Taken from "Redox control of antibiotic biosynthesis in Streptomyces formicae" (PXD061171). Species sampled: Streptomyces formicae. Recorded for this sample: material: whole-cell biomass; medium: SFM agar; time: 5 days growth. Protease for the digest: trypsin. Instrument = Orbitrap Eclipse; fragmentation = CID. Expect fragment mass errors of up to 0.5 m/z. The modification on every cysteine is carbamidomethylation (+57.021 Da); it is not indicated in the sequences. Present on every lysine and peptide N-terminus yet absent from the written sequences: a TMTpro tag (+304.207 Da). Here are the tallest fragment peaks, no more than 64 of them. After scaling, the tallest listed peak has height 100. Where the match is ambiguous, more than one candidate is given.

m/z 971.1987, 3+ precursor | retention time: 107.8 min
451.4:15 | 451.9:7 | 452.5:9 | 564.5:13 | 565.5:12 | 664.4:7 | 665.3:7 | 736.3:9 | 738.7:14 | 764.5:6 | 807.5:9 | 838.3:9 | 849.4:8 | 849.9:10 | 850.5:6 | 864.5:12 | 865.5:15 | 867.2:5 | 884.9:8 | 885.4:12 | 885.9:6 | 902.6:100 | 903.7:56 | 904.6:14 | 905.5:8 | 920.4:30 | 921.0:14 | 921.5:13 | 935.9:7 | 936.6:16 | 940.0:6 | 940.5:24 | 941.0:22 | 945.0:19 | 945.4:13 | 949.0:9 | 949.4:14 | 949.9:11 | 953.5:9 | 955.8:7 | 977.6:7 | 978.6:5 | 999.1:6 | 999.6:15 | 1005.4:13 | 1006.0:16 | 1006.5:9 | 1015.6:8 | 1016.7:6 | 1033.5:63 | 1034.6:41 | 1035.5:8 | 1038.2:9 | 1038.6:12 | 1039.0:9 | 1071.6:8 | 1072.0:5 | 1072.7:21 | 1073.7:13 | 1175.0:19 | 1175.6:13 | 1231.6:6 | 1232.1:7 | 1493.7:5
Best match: NDEAWLPDTFGFAAGLPQIIK
Reliability: fairly high
Modified residues: only the fixed ones | Calculated mass: 2910.5777 Da | Backbone bonds with an ion: 9 of 20 | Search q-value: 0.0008 | Cleavage: one end was not made by the enzyme | Residues whose order the peaks leave open: N1-L6, P7-F10, G11-F12, P17-I19
Explained peaks: 902.6 = y5+; 1033.5 = b6+; 903.7 = y5+ isotope; 1034.6 = b6+ isotope; 920.4 = b5+ or b14++; 1072.7 = y7+; 1175.0 = b19++; 451.4 = y1+; 949.4 = b15++; 564.5 = y2+; 1005.4 = b16++; 1073.7 = y7+ isotope; 885.4 = b13++; 849.9 = b12++; 451.9 = y5++; 1493.7 = b10+